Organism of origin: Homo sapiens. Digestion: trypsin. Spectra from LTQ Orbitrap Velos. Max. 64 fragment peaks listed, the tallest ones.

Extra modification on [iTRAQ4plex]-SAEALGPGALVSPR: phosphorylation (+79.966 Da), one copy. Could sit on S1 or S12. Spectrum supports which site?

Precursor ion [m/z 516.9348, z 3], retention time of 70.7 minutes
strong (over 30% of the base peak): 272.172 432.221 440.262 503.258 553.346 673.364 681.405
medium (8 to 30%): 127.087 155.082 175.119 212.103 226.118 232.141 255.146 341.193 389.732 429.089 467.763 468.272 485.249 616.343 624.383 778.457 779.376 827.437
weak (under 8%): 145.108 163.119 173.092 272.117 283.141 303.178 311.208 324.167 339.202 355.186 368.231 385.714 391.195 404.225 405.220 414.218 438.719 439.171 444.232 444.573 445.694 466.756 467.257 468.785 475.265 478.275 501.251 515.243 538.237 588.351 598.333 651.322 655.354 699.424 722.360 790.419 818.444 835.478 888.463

S12 fits b3 at 432.221, b4 at 503.258 and b6 at 673.364; the alternative, S1, fails to. Modification site S12, peptide [iTRAQ4plex]-SAEALGPGALVS[Phospho]PR.

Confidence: confident
Fragment assignments: int GP-CO 127.09; intact tag 145.11; int GP 155.08; y1 175.12; int GPG 212.10; int PGA 226.12; b1 232.14; y2-NH3 255.15; y2 272.17; int GPGA 283.14; b2 303.18; int ALGP 339.20; y3-H3PO4 341.19; y8-H3PO4++ 389.73; a3 404.23; b3 432.22; y8++ 438.72; y3 439.17; y4-H3PO4 440.26; a4 475.27; b4-H2O 485.25; b4 503.26; y4 538.24; y5-H3PO4 553.35; a5 588.35; b5-H2O 598.33; b5 616.34; y6-H3PO4 624.38; y5 651.32; b6-H2O 655.35; b6 673.36; y7-H3PO4 681.41; y6 722.36; y8-H3PO4 778.46; y7 779.38; b8 827.44; y9-H3PO4 835.48